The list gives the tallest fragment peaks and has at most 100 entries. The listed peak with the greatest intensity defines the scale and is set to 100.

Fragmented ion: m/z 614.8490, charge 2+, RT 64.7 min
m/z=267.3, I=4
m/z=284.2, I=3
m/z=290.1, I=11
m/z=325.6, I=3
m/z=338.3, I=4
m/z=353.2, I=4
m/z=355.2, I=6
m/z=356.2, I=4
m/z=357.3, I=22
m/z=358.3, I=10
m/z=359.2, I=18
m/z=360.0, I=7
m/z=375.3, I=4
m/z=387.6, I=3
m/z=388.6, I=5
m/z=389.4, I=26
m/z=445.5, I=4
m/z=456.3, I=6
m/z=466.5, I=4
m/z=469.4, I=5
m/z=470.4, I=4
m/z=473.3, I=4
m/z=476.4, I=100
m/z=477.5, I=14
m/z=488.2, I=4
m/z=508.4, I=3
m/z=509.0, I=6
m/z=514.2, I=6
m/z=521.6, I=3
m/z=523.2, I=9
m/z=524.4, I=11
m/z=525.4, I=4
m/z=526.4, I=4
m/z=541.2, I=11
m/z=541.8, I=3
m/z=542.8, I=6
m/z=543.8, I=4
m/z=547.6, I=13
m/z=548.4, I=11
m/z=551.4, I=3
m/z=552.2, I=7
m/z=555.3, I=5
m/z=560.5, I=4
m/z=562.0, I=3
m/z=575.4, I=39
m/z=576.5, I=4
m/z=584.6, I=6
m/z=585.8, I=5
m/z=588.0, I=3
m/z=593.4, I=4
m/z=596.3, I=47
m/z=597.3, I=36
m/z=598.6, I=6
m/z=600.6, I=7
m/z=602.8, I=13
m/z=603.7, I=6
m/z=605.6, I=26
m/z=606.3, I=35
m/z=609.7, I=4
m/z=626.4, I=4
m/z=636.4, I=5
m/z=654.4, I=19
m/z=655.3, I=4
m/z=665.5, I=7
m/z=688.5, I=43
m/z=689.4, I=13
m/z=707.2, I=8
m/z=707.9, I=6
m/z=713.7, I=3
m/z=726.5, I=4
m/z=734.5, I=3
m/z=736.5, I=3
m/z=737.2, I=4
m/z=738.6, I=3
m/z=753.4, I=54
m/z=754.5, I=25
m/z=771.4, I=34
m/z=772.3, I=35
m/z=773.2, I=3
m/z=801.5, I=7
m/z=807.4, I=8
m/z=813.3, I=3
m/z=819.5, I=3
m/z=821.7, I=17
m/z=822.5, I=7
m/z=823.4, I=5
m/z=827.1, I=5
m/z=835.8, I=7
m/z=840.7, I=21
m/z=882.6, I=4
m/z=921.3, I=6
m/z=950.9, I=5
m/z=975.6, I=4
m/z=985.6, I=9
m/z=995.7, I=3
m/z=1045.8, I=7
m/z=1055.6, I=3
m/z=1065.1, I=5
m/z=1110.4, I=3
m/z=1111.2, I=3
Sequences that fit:
1. ALDQLLVSVDR: very strong, 99%
Modified residues: none
Chemical formula: C53H93N15O18
Theoretical neutral mass: 1227.6823 Da
Matched intensity: 45%
Backbone bonds with an ion: 6 of 10
Protein: Glutamate synthase (Ferredoxin) (SAMN02745229_03895, A0A1M6FDK2)
Location: 602-612
Taxon: Butyrivibrio fibrisolvens
Precursor neutral mass: 1227.683 Da
Stretches of unproven order: A1-Q4, D10-R11
Interpreted peaks: y2 290.1, y3 389.4, y4 476.4, y4+i 477.5, b5-H2O or y9(2+) 523.2, b5-NH3 524.4, b5-NH3+i 525.4, b5 541.2, y5 575.4, y5+i 576.5, precursor-H2O(2+) 606.3, b6-H2O 636.4, b6 654.4, b6+i 655.3, y6 688.5, y6+i 689.4, b7-NH3 736.5, b7 753.4, b7+i 754.5, y7 801.5, b8-H2O 822.5, b8-H2O+i 823.4, b8 840.7

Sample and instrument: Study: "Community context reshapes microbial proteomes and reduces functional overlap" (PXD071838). Proteolysis was carried out with trypsin. For these spectra the fragmentation method was CID. Fragment tolerance: 0.5 m/z.